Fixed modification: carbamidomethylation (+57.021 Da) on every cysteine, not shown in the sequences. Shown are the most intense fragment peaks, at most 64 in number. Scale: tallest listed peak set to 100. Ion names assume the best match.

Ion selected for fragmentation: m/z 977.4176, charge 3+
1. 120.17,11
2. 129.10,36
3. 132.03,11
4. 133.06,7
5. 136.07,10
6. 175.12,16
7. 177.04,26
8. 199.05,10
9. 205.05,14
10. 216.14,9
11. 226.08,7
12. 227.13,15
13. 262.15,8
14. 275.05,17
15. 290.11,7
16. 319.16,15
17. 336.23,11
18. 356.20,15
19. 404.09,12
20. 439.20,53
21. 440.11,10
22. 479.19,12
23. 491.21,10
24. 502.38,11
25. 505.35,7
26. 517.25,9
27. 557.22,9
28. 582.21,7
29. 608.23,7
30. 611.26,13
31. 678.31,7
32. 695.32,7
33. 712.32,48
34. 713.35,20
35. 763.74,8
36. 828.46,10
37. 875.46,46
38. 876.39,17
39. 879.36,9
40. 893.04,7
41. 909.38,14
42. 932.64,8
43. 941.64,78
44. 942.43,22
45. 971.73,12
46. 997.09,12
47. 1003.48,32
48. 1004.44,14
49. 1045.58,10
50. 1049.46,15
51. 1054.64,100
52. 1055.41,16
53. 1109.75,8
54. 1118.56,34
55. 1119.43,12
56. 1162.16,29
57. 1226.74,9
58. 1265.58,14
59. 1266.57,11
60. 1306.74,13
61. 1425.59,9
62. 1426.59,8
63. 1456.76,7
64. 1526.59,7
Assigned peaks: {"F immonium": 120.17, "Y immonium": 136.07, "y1": 175.12, "a2": 177.04, "b2": 205.05, "b3": 319.16, "y3": 439.20, "y3+i": 440.11, "b4": 479.19, "y8(2+)": 502.38, "b5": 608.23, "y5": 611.26, "b6-17": 678.31, "y6": 712.32, "y6+i": 713.35, "y12(2+)": 763.74, "y13(2+)": 828.46, "y7": 875.46, "y7+i": 876.39, "y14(2+)": 893.04, "y22(3+)": 909.38, "y15-18(2+)": 932.64, "y15(2+)": 941.64, "parent-18(3+)": 971.73, "y16-18(2+)": 997.09, "y8": 1003.48, "y8+i": 1004.44, "y17-18(2+)": 1045.58, "b9": 1049.46, "y17(2+)": 1054.64, "y9 or y18(2+)": 1118.56, "y19(2+)": 1162.16, "y20(2+)": 1226.74, "y10": 1265.58, "y10+i": 1266.57, "y21(2+)": 1306.74, "y11": 1425.59, "y11+i": 1426.59, "y12": 1526.59}
Sequence: GFNCESKPEPEETCFDKYTGN(+0.98)TYR
Probability: 0.98
Competing matches: none found
Calculated monoisotopic mass: 2929.2171 Da; Precursor mass error: +4.7 ppm; Bond coverage: 17 of 23; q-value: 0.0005; Measured neutral mass: 2929.231 Da

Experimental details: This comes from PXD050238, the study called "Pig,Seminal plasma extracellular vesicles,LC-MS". Sample from Sus scrofa domesticus. Digest: trypsin. Run on Orbitrap Fusion, fragmented with HCD. Expect fragment mass errors of up to 0.5 m/z.